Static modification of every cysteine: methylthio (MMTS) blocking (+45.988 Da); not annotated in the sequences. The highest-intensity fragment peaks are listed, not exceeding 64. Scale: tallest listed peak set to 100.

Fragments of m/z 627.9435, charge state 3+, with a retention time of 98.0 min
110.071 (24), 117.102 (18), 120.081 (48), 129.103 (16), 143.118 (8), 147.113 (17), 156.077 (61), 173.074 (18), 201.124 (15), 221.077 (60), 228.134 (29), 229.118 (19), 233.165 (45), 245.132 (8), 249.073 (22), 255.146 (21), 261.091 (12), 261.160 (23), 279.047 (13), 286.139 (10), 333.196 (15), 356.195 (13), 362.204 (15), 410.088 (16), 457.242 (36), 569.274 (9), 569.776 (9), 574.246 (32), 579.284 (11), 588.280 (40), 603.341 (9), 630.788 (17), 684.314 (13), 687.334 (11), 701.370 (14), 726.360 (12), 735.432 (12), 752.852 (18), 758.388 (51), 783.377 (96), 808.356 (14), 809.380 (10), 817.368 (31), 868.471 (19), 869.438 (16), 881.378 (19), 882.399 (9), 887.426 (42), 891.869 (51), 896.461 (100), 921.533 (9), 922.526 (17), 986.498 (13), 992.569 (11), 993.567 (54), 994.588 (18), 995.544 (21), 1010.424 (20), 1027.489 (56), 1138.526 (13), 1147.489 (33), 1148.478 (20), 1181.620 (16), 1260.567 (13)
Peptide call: VCEMLLHECELQSQK
Match confidence: firm, 99%
Lower-ranked matches: none
Modifications: only the fixed ones
Formula: C76H128N20O25S5
Theoretical neutral mass: 1880.7963 Da
Matched intensity: 30%
Bonds covered: 11 of 14
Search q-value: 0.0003
Order not fixed by the main ion series: C9-E10, L11-Q12, S13-Q14
Matched peaks:
* 110.07 = immonium H
* 129.10 = y1-H2O
* 147.11 = y1
* 221.08 = a2
* 249.07 = b2
* 362.20 = y3
* 410.09 = internal CEM
* 457.24 = internal LQSQ
* 574.25 = y9^2+
* 603.34 = y5
* 630.79 = y10^2+
* 687.33 = y11^2+
* 752.85 = y12^2+
* 808.36 = y13-H2O^2+
* 817.37 = y13^2+
* 881.38 = y7
* 891.87 = y14^2+
* 1010.42 = y8
* 1147.49 = y9
* 1260.57 = y10

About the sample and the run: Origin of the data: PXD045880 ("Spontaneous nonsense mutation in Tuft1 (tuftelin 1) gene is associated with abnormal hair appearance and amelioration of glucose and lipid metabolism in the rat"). This one is from Rattus norvegicus. Conditions of this sample: strain: BXH6 recombinant inbred; material: liver; genotype: wild type. Proteolysis: trypsin. Instrument: Orbitrap Exploris 480; fragmentation: HCD.